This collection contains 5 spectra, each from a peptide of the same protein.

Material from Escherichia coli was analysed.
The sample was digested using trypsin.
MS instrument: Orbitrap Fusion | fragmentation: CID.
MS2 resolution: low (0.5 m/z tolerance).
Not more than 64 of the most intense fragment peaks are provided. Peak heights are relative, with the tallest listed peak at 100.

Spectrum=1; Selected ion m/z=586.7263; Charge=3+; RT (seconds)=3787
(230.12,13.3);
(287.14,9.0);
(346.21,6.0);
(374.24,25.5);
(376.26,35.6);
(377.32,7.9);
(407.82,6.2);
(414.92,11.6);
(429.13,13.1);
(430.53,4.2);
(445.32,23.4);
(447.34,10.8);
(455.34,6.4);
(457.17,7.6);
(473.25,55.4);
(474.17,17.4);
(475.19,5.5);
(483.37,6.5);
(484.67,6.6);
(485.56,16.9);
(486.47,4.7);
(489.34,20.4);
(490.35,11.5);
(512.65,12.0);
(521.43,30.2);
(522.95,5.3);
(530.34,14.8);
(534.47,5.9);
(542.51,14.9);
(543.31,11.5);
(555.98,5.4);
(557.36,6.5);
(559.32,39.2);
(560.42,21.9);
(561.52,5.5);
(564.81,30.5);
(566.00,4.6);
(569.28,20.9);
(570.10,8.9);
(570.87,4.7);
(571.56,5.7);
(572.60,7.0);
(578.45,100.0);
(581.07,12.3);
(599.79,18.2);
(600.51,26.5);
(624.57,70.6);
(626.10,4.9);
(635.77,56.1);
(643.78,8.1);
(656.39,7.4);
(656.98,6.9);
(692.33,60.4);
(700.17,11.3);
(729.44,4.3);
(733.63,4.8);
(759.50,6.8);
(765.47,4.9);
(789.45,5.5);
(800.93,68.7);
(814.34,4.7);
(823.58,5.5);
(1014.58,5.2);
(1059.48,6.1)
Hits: {"(tmt)-LK(tmt)GVLNDLAK(tmt)": 0.98}
Fragment ions:
| m/z | ion |
|---|---|
| 692.33 | b(9)++ |
| 376.26 | y(1) |
| 599.79 | b(7)++ |
| 485.56 | b(5)++ |
| 542.51 | b(6)++ |
| 429.13 | b(4)++ or y(2)-H2O |
| 581.07 | parent-H2O+++ |
| 447.34 | y(2) |
| 377.32 | y(1) M+1 |
| 656.39 | b(8)++ |
| 789.45 | y(5) |
| 729.44 | a(3) |

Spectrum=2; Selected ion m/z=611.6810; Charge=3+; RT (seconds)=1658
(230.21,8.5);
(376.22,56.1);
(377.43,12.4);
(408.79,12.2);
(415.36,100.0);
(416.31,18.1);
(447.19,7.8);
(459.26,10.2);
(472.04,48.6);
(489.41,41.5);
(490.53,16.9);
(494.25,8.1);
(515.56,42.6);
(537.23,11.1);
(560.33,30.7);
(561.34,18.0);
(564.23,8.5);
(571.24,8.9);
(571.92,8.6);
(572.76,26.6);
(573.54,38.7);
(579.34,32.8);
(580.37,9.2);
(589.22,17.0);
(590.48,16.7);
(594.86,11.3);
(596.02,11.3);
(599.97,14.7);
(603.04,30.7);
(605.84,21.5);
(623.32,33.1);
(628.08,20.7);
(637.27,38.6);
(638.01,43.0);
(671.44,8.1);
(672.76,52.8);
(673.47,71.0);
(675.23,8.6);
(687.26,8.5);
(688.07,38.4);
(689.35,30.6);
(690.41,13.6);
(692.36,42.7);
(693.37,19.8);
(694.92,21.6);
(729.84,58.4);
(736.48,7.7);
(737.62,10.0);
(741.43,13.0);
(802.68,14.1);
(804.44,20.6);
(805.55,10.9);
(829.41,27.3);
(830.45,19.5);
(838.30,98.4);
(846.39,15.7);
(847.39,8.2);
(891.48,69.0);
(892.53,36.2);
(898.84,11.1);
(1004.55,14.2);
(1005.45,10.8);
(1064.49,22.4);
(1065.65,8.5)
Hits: {"(tmt)-GYEIHISDEALK(tmt)": 0.99}
Fragment ions:
| m/z | ion |
|---|---|
| 415.36 | b(5)++ |
| 891.48 | y(6) |
| 729.84 | b(11)++ |
| 376.22 | y(1) |
| 672.76 | b(10)++ |
| 472.04 | b(6)++ |
| 692.36 | b(4) or y(10)++ |
| 515.56 | b(7)++ |
| 489.41 | y(2) |
| 637.27 | b(9)++ |
| 892.53 | y(6) M+1 |
| 579.34 | b(3) |
| 560.33 | y(3) |
| 689.35 | y(4) |
| 829.41 | b(5) |
| 572.76 | b(8)++ |
| 605.84 | parent-H2O+++ |
| 628.08 | y(9)++ |
| 804.44 | y(5) |
| 490.53 | y(2) M+1 |
| 1004.55 | y(7) |
| 690.41 | y(4) M+1 |
| 805.55 | y(5) M+1 |
| 1005.45 | y(7) M+1 |
| 580.37 | b(3) M+1 |
| 571.24 | y(8)++ |
| 671.44 | y(4)-H2O |

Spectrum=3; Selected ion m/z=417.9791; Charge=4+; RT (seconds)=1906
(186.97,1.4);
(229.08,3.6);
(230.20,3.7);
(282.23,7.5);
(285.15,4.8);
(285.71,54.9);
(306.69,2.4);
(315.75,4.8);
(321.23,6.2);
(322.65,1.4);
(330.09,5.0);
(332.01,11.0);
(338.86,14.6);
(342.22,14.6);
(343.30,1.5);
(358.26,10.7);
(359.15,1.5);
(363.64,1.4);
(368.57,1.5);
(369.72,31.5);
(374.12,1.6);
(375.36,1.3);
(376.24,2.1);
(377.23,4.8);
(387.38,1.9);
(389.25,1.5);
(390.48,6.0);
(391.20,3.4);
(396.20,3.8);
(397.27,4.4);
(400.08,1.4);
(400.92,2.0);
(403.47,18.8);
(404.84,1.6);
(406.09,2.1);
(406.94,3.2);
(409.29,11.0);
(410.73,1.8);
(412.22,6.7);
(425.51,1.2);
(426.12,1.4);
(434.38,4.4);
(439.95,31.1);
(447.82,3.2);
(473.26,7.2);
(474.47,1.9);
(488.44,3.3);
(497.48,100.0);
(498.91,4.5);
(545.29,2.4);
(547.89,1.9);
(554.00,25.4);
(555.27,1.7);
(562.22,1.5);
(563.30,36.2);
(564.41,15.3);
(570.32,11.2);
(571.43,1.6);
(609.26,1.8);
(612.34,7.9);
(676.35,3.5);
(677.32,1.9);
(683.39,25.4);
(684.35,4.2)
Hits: {"(tmt)-FGELDYAHMK(tmt)": 0.99}
Fragment ions:
| m/z | ion |
|---|---|
| 497.48 | y(6)++ |
| 563.30 | b(3) |
| 369.72 | y(7)+++ |
| 439.95 | y(5)++ |
| 554.00 | y(7)++ |
| 564.41 | b(3) M+1 |
| 338.86 | b(4)++ |
| 332.01 | y(6)+++ |
| 358.26 | y(1)-H2O or y(4)++ |
| 377.23 | b(1) |
| 434.38 | b(2) |
| 676.35 | b(4) |
| 376.24 | y(1) |
| 677.32 | b(4) M+1 |

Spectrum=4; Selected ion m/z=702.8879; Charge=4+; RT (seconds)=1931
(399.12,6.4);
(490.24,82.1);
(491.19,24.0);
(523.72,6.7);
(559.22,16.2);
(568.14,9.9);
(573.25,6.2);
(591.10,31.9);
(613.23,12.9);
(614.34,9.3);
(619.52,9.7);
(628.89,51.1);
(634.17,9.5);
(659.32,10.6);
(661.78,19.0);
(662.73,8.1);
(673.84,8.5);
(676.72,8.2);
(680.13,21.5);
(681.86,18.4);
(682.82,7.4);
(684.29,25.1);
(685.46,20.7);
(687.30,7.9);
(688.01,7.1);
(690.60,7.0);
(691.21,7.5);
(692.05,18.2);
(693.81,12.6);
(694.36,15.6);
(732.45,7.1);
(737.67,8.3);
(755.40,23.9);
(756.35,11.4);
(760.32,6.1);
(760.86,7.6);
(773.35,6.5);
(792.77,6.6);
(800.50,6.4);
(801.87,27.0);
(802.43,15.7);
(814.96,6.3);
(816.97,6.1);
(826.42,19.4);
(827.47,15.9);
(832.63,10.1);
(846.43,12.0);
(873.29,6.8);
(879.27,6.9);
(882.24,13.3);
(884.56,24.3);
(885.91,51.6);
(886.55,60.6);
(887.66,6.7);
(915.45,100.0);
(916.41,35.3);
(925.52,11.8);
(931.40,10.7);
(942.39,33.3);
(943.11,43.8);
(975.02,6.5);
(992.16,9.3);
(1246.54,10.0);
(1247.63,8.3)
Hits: {"(tmt)-YELHHHVQITDPAIVAAATLSHR": 0.99}
Fragment ions:
| m/z | ion |
|---|---|
| 885.91 | b(13)++ |
| 628.89 | b(14)+++ |
| 942.39 | b(14)++ |
| 591.10 | b(13)+++ |
| 801.87 | b(11)++ |
| 684.29 | y(6) |
| 755.40 | y(7) |
| 826.42 | y(8) |
| 661.78 | y(13)++ or b(15)+++ |
| 882.24 | y(17)++ |
| 613.23 | y(5) |
| 693.81 | b(9)++ |
| 925.52 | y(9) |
| 756.35 | y(7) M+1 |
| 832.63 | y(16)++ |
| 634.17 | y(18)+++ |
| 992.16 | b(15)++ |
| 523.72 | b(6)++ |
| 399.12 | y(3) |
| 573.25 | b(7)++ |

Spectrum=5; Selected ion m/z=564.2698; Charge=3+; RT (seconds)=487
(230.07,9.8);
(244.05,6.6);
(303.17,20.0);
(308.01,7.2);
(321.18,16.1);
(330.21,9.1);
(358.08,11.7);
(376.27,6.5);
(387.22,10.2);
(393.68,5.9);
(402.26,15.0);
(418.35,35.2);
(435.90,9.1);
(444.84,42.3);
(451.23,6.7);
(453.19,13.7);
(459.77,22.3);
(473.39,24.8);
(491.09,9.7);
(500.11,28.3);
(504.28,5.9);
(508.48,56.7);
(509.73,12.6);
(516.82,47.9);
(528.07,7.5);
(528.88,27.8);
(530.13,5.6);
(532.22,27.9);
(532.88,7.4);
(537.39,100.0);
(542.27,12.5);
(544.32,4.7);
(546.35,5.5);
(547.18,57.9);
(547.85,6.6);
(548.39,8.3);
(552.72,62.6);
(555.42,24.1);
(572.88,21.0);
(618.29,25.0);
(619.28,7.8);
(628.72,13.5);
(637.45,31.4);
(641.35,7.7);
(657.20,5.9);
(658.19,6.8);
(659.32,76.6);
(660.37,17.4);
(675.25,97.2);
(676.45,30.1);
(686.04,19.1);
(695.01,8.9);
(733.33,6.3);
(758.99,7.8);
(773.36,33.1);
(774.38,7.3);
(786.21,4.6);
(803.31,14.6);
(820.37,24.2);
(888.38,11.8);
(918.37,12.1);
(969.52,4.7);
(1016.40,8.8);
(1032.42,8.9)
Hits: {"(tmt)-GGESVNDQGAEDQR": 0.99}
Fragment ions:
| m/z | ion |
|---|---|
| 537.39 | b(9)++ |
| 675.25 | y(6) |
| 659.32 | b(5) |
| 547.18 | y(4) |
| 516.82 | y(9)++ |
| 444.84 | b(7)++ |
| 418.35 | y(3) |
| 773.36 | b(6) |
| 637.45 | b(11)++ |
| 676.45 | y(6) M+1 |
| 618.29 | y(5) |
| 459.77 | y(8)++ |
| 572.88 | b(10)++ |
| 303.17 | y(2) |
| 660.37 | b(5) M+1 |
| 402.26 | y(7)++ |
| 803.31 | y(7) |
| 542.27 | b(4)-H2O |
| 918.37 | y(8) |
| 888.38 | b(7) |
| 387.22 | b(6)++ |
| 435.90 | b(7)-H2O++ |
| 695.01 | b(12)++ |
| 1032.42 | y(9) |
| 1016.40 | b(8) |
| 619.28 | y(5) M+1 |
| 758.99 | b(13)++ |
| 641.35 | b(5)-H2O |
| 774.38 | b(6) M+1 |
| 658.19 | y(6)-NH3 |
| 657.20 | y(6)-H2O |
| 530.13 | y(4)-NH3 |

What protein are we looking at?
Chaperone protein ClpB (clpB, P63285).

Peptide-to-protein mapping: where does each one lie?
GGESVNDQGAEDQR (145-158), LKGVLNDLAK (259-268), YELHHHVQITDPAIVAAATLSHR (357-379), FGELDYAHMK (729-738), GYEIHISDEALK (790-801).

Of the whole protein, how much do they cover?
Of the 857 residues in the protein, the peptides cover 69, or 8%.